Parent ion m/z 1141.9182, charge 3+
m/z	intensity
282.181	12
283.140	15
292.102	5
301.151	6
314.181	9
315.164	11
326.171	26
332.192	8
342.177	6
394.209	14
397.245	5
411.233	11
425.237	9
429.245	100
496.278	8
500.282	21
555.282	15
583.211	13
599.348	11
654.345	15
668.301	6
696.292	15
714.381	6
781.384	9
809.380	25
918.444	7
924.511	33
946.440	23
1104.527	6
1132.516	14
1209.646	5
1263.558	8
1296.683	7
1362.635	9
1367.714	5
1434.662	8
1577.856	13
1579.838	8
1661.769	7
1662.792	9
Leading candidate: HSDNELLHWMVALDGKPLASGEVPLDVAPQGK
Confidence: 0.99
PTMs: none; Monoisotopic mass: 3422.7293 Da; Matched intensity: 84%; Precursor neutral mass: 3422.733 Da; Order taken from the database: H1-E5, A12-D14, G15-K16, P17-L18, G21-V23, P24-L25, Q30-K32
Fragment ions:
* 282.181 = internal PLA
* 283.140 = internal PQG
* 301.151 = internal DGK
* 314.181 = y3-18
* 315.164 = y3-17
* 326.171 = internal EVP
* 332.192 = y3
* 411.233 = y4-18
* 425.237 = internal VPLD
* 429.245 = y4
* 496.278 = internal PLDVA
* 500.282 = y5
* 583.211 = b5
* 599.348 = y6
* 668.301 = a6
* 696.292 = b6
* 714.381 = y7
* 781.384 = a7
* 809.380 = b7
* 918.444 = a8
* 924.511 = y9
* 946.440 = b8
* 1104.527 = a9
* 1132.516 = b9
* 1209.646 = y12
* 1263.558 = b10
* 1296.683 = y13
* 1362.635 = b11
* 1367.714 = y14
* 1577.856 = y16
* 1661.769 = b14

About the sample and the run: The proteins were cleaved with trypsin. MS/MS fragmentation: HCD.